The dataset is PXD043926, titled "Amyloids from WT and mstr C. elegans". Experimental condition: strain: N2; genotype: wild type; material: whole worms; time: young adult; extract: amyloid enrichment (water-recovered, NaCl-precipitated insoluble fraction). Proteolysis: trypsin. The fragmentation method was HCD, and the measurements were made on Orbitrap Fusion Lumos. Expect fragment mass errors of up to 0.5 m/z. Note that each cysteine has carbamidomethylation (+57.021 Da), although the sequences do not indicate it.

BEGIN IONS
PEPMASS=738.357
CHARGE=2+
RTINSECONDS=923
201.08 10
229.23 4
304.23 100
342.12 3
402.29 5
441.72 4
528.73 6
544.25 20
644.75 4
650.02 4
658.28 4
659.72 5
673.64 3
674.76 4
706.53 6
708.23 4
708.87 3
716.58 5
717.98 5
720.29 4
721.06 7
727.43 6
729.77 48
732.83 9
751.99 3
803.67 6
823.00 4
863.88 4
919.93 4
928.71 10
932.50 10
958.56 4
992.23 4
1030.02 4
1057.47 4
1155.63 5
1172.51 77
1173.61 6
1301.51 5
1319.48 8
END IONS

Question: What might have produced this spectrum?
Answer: RGNTDEIATVDER
Certainty: 99%

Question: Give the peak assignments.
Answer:
| m/z | ion |
|---|---|
| 304.23 | y2 |
| 544.25 | b5 |
| 729.77 | precursor-18^2 |
| 932.50 | y8 |
| 958.56 | b9 |
| 1057.47 | b10 |
| 1155.63 | b11-17 |
| 1172.51 | b11 |
| 1173.61 | b11 M+1 |
| 1319.48 | y12 |

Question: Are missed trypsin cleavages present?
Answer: 1 missed, following R1.

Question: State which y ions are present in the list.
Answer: y2, y8 and y12.

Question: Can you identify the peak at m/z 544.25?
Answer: The annotation at m/z 544.25 is b5, which stands for the first 5 residues (RGNTD), charge 1+.